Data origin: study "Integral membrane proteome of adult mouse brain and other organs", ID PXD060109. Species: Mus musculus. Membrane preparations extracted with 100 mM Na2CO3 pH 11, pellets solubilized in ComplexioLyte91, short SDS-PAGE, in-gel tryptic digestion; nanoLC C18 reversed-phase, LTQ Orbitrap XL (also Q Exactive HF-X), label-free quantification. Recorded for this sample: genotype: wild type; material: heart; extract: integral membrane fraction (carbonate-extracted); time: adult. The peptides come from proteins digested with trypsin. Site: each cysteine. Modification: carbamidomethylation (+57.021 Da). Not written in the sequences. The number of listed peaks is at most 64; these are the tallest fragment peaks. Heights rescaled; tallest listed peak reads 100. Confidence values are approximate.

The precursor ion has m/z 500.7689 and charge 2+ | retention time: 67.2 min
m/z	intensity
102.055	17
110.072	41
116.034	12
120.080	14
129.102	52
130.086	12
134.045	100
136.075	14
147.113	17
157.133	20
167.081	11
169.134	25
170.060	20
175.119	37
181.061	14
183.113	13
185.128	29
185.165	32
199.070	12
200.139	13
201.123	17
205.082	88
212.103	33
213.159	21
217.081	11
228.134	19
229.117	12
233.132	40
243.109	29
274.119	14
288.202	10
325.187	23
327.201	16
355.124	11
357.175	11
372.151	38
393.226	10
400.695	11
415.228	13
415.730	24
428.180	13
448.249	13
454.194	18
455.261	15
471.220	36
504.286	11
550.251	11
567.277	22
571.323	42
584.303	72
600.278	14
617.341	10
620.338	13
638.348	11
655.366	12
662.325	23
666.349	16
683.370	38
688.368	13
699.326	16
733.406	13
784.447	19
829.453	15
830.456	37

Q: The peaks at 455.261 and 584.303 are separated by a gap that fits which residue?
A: The gap equals 129.042 and corresponds to glutamate (E), which has a residue mass of 129.043.

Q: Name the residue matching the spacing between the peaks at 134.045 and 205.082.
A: Difference 71.037, in line with alanine (A) (residue mass 71.037).

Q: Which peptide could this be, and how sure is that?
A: LVNQEVLAD (99%)

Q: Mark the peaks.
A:
imm. E 102.055
y1-H2O 116.034
y1 134.045
a2 185.165
y2 205.082
b2 213.159
b3 327.201
internal-QEV 357.175
internal-NQE 372.151
b4 455.261
internal-VNQE 471.220
b5-NH3 567.277
b5 584.303
b6-NH3 666.349
b6 683.370

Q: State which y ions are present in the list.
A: y1 and y2.

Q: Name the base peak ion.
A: You are looking at y1 at m/z 134.045, which corresponds to the last residue (D), charge 1+.

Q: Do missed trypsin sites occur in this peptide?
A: None were missed.